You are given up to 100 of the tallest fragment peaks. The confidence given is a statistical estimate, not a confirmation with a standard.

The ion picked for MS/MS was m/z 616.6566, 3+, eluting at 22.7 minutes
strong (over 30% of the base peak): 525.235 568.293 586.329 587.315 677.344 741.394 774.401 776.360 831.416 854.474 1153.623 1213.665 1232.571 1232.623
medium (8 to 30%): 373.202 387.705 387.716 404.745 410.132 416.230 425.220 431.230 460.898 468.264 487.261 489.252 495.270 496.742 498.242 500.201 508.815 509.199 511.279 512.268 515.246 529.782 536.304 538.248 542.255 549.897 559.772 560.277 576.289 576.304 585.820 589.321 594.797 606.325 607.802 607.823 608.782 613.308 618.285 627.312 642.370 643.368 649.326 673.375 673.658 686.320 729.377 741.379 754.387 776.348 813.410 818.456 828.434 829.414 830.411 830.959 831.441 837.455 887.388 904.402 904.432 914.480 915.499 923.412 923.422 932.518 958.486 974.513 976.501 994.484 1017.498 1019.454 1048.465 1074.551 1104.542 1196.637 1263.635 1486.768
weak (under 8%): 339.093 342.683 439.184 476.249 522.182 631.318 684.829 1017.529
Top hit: STGNKVPGLYGPTADDKK, 0.90
Modified residues: none | Chemical formula: C80H130N22O28 | Share of listed intensity explained: 30% | Backbone bonds with an ion: 8 of 17 | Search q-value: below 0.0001 | Neutral mass: 1846.948 Da | Order not shown by the fragments: S1-V6, A14-K18
Assigned peaks: 576.304 [y(5)]; 677.344 [y(6)]; 774.401 [y(7)]; 387.705 [y(7)(2+)]; 831.416 [y(8)]; 994.484 [y(9)]; 631.318 [y(12)(2+)]; 587.315 [b(6)]; 342.683 [b(7)(2+)]; 741.394 [b(8)]; 854.474 [b(9)]; 1017.529 [b(10)]; 1074.551 [b(11)]; 373.202 [y(3)-NH3]; 813.410 [y(8)-H2O]; 837.455 [b(9)-NH3]; 1153.623 [b(12)-H2O]; 431.230 [internal PGLY]; 500.201 [internal PTADD]

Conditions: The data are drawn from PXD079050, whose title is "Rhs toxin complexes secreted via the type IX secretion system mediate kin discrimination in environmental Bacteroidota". Biological source: Chryseobacterium nematophagum. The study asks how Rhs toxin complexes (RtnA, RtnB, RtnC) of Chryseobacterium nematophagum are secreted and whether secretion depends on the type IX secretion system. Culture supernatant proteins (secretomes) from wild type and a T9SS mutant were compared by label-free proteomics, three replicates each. Sample conditions: material: culture supernatant (secreted proteins); genotype: wild type; time: overnight culture; extract: TCA precipitation. Protease for the digest: trypsin. Measured on timsTOF HT.